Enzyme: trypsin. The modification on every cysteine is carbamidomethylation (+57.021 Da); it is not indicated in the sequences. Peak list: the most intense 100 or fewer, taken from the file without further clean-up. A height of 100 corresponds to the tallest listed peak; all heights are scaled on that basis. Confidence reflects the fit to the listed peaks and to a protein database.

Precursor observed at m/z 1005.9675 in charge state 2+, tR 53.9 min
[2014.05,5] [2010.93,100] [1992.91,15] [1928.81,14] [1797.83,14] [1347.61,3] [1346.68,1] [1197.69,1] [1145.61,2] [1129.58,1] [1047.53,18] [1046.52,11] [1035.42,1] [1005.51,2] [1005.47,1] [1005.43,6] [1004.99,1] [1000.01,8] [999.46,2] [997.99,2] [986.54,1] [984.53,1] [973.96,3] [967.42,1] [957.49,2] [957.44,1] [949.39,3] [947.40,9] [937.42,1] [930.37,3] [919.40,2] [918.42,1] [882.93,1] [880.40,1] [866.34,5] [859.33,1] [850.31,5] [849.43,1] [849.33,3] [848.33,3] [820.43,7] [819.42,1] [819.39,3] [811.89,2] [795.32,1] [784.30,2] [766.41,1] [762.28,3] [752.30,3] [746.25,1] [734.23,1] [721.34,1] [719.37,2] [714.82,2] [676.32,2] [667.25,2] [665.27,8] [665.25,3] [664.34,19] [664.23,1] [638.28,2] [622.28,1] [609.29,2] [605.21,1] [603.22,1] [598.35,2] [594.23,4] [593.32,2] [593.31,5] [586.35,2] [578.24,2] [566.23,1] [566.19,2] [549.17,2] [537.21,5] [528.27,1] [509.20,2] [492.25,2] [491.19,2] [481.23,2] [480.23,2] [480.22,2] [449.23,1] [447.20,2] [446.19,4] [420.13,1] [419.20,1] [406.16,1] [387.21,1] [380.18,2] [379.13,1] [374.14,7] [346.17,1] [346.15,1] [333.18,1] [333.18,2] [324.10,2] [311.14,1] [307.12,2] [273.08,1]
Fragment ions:
m/z 333.18: y2
m/z 480.23: y3
m/z 593.31: y4
m/z 664.34: y5
m/z 820.43: y7
m/z 1046.52: y9
m/z 1145.61: y10
m/z 1346.68: y12
m/z 819.42: y15 2+
m/z 1797.83: y16
m/z 374.14: b3
m/z 537.21: b4
m/z 594.23: b5
m/z 665.27: b6
m/z 866.34: b8
m/z 1347.61: b13
m/z 762.28: b7-NH3
m/z 848.33: b8-H2O
m/z 849.33: b8-NH3
m/z 947.40: b9-H2O
m/z 346.15: a3
m/z 973.96: parent-CH4SO 2+
m/z 2010.93: parent
Match: VNCYGANSVPEGVAIM[Oxidation]WK (99%)
PTMs: oxidation on M16
Precursor mass error: -6.7 ppm
Explained intensity: 54%
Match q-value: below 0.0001
Neutral mass: 2009.920 Da
Residues the ladder does not order: V1-N2, N7-S8, P10-E11, G12-V13, W17-K18